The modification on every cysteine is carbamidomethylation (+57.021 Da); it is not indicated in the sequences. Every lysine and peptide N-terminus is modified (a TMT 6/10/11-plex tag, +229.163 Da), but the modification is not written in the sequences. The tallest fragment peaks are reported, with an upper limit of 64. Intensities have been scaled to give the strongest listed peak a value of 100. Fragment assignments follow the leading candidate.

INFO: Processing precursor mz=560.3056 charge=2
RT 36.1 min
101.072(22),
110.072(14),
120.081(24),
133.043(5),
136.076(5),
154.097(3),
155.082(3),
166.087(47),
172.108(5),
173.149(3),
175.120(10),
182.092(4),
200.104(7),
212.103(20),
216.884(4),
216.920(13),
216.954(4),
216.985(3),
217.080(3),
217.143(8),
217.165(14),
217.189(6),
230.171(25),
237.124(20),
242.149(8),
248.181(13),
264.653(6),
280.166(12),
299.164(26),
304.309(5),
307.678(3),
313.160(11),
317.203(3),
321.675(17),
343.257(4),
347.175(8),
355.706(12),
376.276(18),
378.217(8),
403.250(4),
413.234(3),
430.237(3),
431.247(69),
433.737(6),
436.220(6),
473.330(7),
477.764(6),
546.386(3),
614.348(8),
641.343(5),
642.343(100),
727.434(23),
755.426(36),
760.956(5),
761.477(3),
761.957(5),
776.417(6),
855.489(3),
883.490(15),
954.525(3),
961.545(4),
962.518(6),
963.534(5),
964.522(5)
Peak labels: 166.09 y1 +F; 237.12 y2 +A; 317.20 b1 +S; 431.25 b2 +N; 642.34 b4 +PN; 755.43 b5 +I; 883.49 b6 +Q; 954.53 b7 +A; 347.18 y3-H2O; 413.23 b2-H2O; 403.25 a2; 614.35 a4; 727.43 a5; 855.49 a6; 172.11 internal-QA-CO; 200.10 internal-QA; 212.10 internal-NP; 242.15 internal-IQ; 101.07 Q immonium; 120.08 F immonium; 230.17 intact tag
Ranking:
1. SNPNIQAF (confidence 99%)
Modifications: only the fixed ones
Chemical formula: C47[13C]4H79N12[15N]O15
Calculated mass: 1118.5923 Da
Explained intensity: 60%
Bonds covered: 6 of 7
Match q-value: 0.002
Precursor neutral mass: 1118.597 Da
Peptide ends: one end was not made by the enzyme

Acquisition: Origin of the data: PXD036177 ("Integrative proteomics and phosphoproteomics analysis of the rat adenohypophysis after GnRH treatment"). Species of origin: Rattus norvegicus. Conditions of this sample: material: adenohypophysis; multiplexed conditions: negative control and GnRH (gonadorelin) treated. Enzymatic digestion was performed using trypsin. MS2 spectra: HCD, acquired on Q Exactive HF.